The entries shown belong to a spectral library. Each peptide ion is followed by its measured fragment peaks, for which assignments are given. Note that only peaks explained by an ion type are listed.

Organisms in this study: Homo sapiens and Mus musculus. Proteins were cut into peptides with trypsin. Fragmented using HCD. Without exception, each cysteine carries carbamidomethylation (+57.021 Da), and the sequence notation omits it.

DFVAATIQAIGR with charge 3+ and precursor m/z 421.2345
120.081 274 imm F
143.118 139 internal-VA-CO
171.113 126 internal-VA
175.119 207 y1
215.114 125 y2-NH3
232.140 215 y2
235.108 999 a2
242.150 163 internal-IQ
263.101 487 b2
345.225 228 y3
362.171 238 b3
416.261 740 y4
433.204 132 b4
504.246 95 b5
527.294 371 y5-NH3
544.319 699 y5
587.288 133 b6-H2O
758.457 154 y7
829.488 228 y8
Probability: 0.99

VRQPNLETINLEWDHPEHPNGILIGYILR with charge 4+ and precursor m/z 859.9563
110.071 260 imm H
460.753 310 b8-H2O^2
469.756 413 b8^2
583.322 248 b10^2
614.873 468 y11^2
621.372 876 y5
639.860 230 b11^2
734.455 810 y6
796.449 641 y14^2
826.407 475 b21^3
837.458 416 b7
847.541 999 y7
855.713 435 p-NH3^4
864.099 244 b22^3
864.431 492 b22^3 iso1
864.981 380 y15^2
865.477 484 y15^2 iso1
901.784 279 b23^3
920.493 289 b8-H2O
922.498 315 y16^2
923.477 234 b15^2
938.502 648 b8
1015.535 760 y17^2
1017.643 372 y9
1051.591 327 b9
1071.531 276 y18-NH3^2
1080.064 632 y18^2
1105.046 769 b18^2
1136.605 329 y19^2
1165.630 397 b10
1193.616 558 y20^2
1228.741 361 y11
1407.750 247 b12
Probability: 0.99

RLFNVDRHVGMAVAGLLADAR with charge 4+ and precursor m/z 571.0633
120.081 212 imm F
175.120 146 y1
199.180 281 internal-LL-CO
227.175 120 internal-LL
246.156 653 y2
273.155 121 y5^2
361.184 166 y3
398.888 188 b10^3
432.220 568 y4
442.567 167 b11^3
466.245 312 b12^3
519.784 98 b8^2
545.304 606 y5
597.827 214 b10^2
663.349 307 b11^2
698.867 898 b12^2
715.411 508 y7
748.401 388 b13^2
783.919 160 b14^2
786.447 370 y8
812.430 999 b15^2
868.973 348 b16^2
Probability: 0.99

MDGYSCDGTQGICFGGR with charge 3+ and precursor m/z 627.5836
120.081 537 imm F
133.043 203 imm C(cam)
136.076 514 imm Y
175.119 189 y1
247.075 166 b2
289.162 276 y3
298.635 89 y5^2
304.096 137 b3
436.231 350 y4
579.232 92 y5-NH3
596.260 999 y5
709.346 168 y6
766.366 910 y7
894.424 263 y8
Probability: 0.99